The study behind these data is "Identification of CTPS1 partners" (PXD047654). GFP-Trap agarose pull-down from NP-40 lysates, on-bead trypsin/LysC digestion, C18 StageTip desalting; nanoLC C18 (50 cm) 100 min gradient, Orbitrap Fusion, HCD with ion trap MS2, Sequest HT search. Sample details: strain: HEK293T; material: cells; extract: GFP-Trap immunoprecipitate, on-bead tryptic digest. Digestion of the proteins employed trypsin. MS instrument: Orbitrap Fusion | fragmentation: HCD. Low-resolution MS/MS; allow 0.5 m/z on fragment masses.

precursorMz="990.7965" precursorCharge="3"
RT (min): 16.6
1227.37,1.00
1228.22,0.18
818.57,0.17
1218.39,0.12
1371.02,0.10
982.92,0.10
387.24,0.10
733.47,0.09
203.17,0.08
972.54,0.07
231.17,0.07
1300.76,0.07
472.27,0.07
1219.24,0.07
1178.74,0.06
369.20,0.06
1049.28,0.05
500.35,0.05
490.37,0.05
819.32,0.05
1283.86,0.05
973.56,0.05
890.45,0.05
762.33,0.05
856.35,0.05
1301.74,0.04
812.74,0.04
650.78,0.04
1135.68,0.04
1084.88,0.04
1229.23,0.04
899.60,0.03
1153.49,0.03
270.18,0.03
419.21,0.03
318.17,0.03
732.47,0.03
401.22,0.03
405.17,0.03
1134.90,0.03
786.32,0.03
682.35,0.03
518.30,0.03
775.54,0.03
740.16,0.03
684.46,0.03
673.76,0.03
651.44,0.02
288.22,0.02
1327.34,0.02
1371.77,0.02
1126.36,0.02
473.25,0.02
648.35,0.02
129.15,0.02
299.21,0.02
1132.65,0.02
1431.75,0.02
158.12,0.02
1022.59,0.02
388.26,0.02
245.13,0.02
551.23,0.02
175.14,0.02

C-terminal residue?
Arginine (R)

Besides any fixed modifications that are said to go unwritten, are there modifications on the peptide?
Nope.

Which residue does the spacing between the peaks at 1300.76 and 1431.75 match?
Subtraction gives 130.99, which matches the residue mass of methionine (M) (131.04).

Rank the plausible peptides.
MVSSLPSTADPSHQTMPANKQNGSSNQR
Conf.: confident, 99%

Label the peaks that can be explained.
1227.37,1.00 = y_23(2+)
1228.22,0.18 = unknown
818.57,0.17 = y_23(3+)
1218.39,0.12 = y_23-18(2+)
1371.02,0.10 = y_26(2+)
982.92,0.10 = y_18-18(2+) or y_18-17(2+)
387.24,0.10 = b_4-18
733.47,0.09 = unknown
203.17,0.08 = a_2
972.54,0.07 = unknown
231.17,0.07 = b_2
1300.76,0.07 = y_12
472.27,0.07 = unknown
1219.24,0.07 = unknown
1178.74,0.06 = y_22(2+)
369.20,0.06 = unknown
1049.28,0.05 = y_19(2+)
500.35,0.05 = b_5-18
490.37,0.05 = unknown
819.32,0.05 = unknown
1283.86,0.05 = y_24(2+)
973.56,0.05 = unknown
890.45,0.05 = unknown
762.33,0.05 = y_7
856.35,0.05 = unknown
1301.74,0.04 = y_12 iso1
812.74,0.04 = unknown
650.78,0.04 = unknown
1135.68,0.04 = unknown
1084.88,0.04 = y_20(2+)
1229.23,0.04 = unknown
899.60,0.03 = y_16(2+)
1153.49,0.03 = unknown
270.18,0.03 = unknown
419.21,0.03 = unknown
318.17,0.03 = b_3
732.47,0.03 = unknown
401.22,0.03 = unknown
405.17,0.03 = b_4
1134.90,0.03 = unknown
786.32,0.03 = unknown
682.35,0.03 = unknown
518.30,0.03 = b_5
775.54,0.03 = unknown
740.16,0.03 = unknown
684.46,0.03 = b_7-18
673.76,0.03 = unknown
651.44,0.02 = unknown
288.22,0.02 = unknown
1327.34,0.02 = y_25(2+)
1371.77,0.02 = unknown
1126.36,0.02 = unknown
473.25,0.02 = unknown
648.35,0.02 = y_6
129.15,0.02 = unknown
299.21,0.02 = unknown
1132.65,0.02 = y_10
1431.75,0.02 = y_13
158.12,0.02 = unknown
1022.59,0.02 = unknown
388.26,0.02 = b_4-18 iso1
245.13,0.02 = unknown
551.23,0.02 = unknown
175.14,0.02 = y_1

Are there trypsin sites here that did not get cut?
The peptide has 1, after K20.

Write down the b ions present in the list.
b2, b3, b4 and b5.